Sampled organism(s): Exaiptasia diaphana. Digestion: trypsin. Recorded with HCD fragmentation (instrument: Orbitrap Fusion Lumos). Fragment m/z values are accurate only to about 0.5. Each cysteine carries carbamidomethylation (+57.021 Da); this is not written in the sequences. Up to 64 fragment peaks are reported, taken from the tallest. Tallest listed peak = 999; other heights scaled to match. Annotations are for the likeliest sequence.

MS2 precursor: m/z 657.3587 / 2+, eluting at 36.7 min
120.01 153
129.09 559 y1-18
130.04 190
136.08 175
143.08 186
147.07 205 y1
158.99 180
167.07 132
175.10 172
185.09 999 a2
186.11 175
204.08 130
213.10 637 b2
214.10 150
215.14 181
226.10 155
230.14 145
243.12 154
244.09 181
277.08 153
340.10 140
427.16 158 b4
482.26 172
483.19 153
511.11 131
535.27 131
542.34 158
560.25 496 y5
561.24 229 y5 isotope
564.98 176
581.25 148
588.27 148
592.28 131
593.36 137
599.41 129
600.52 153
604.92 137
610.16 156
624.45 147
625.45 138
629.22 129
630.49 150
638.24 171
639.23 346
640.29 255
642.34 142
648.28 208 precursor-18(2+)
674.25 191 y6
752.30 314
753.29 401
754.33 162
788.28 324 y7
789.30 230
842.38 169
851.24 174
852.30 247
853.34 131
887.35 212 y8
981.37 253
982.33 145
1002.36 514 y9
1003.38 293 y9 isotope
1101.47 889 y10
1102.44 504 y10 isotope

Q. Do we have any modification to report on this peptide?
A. No modification to report.

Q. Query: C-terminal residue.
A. That is lysine (K).

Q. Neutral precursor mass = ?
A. 1312.703 Da; that is (m/z − 1.00728) times 2.

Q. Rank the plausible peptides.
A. IVVDVNNPQTSK (prob. 99%)

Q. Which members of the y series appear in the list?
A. y1, y5, y6, y7, y8, y9 and y10.

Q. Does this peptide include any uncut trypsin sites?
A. Zero.

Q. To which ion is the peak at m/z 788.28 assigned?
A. The annotation at m/z 788.28 is y7, which stands for the last 7 residues (NNPQTSK), charge 1+.

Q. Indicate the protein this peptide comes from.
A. Metalloreductase STEAP3 (A0A913YML6), residues 122 to 133 (shared; other genes: 3).